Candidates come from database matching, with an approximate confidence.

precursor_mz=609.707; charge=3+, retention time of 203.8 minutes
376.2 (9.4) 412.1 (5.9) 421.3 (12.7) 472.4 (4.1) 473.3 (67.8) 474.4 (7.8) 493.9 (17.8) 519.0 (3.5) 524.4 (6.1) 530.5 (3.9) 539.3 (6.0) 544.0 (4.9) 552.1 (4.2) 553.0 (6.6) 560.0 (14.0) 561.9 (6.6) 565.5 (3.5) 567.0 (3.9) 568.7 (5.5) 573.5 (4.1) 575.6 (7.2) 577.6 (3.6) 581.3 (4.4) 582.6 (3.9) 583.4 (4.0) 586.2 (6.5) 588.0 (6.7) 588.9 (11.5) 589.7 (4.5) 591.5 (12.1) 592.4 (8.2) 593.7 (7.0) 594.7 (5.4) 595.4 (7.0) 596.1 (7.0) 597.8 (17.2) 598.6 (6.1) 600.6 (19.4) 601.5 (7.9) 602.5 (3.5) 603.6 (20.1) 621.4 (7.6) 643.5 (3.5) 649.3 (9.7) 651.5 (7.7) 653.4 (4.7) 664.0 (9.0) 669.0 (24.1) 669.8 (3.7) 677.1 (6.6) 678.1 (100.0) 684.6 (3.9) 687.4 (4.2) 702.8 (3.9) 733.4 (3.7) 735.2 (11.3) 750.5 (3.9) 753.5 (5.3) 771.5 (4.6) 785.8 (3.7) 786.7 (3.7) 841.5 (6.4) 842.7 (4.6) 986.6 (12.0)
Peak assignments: b11^2 (678.1); y2 (473.3); b11-H2O^2 (669.0); b7^2 (493.9); y6^2 (421.3); b7 (986.6); y1 (376.2); y2 iso1 (474.4); y6 (841.5); b5 (771.5); y4 (643.5)
ID: (tmt)-LLPAFNTPTGIPK(tmt)
Confidence in the match: confident, 99%
Formula: C81[13C]8H145N17[15N]2O21
Theoretical neutral mass: 1826.1072 Da
Matched intensity: 43%
Bond coverage: 5 of 12
Species: Rattus norvegicus
Precursor neutral mass: 1826.099 Da
Order taken from the database: L1-F5, N6-T7, P8-T9, G10-I11

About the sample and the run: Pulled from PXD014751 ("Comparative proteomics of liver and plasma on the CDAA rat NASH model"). Species: Rattus norvegicus. Sample details: strain: Han Wistar (RjHan:WI); time: 12 weeks on diet; diet: CDAA and CSAA animals mixed in one TMT plex. Digestion of the proteins employed trypsin. How were the spectra acquired? On Orbitrap Fusion Lumos, using CID. MS2 resolution: low (0.5 m/z tolerance).